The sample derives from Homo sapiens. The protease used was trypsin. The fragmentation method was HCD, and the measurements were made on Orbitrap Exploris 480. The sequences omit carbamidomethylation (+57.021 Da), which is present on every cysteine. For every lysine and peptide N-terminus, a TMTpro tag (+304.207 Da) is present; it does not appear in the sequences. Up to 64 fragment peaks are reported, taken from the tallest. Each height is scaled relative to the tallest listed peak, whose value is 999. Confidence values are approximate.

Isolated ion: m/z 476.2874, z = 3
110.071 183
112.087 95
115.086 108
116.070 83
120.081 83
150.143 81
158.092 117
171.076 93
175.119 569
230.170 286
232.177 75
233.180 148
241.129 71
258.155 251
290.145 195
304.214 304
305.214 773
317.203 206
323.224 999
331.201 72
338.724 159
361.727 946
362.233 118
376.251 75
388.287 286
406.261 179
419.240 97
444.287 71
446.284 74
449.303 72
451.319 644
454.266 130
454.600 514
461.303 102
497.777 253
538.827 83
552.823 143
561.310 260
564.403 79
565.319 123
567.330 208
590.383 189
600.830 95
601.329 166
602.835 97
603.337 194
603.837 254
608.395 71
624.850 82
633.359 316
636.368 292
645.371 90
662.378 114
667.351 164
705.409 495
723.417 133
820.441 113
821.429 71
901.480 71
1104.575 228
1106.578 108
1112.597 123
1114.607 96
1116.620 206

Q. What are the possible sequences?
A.
  TALDDRK: confident, 98%

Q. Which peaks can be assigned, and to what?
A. 361.727 y3++, 305.214 cleaved tag, 451.319 y1+, 705.409 b4+, 304.214 y2++, 590.383 b3+, 406.261 b1+, 820.441 b5+, 419.240 y4++, 112.087 imm(R-NH3), 449.303 a2+